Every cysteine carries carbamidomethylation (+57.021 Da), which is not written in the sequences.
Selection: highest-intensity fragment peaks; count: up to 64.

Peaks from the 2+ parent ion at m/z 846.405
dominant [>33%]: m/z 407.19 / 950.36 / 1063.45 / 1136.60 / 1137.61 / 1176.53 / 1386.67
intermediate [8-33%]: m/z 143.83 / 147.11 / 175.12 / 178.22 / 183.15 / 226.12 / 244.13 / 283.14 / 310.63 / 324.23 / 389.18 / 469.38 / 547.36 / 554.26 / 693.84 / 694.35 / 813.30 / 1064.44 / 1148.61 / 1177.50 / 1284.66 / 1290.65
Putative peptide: ASFPILLHMMCSER - 0.90
PTMs: only the fixed ones; Monoisotopic mass: 1690.7993 Da; Protein: Inositol 1,4,5-trisphosphate-gated calcium channel ITPR2 (ITPR2, Q14571); Taxon: Homo sapiens; Precursor neutral mass: 1690.795 Da; Order not shown by the fragments: A1-F3, P4-I5, M9-E13
Annotation: 175.12: y(1) | 813.30: y(6) | 950.36: y(7) | 1063.45: y(8) | 1176.53: y(9) | 1386.67: y(11) | 693.84: y(11)^2 | 324.23: int(PIL)

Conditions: The sample under study is from Homo sapiens. Experimental condition: material: retinal pigment epithelium, organelle-enriched fraction; clinical group: no AMD (Minnesota Grading System stage 1). For digestion, trypsin was used. Which instrument? Orbitrap Fusion Lumos.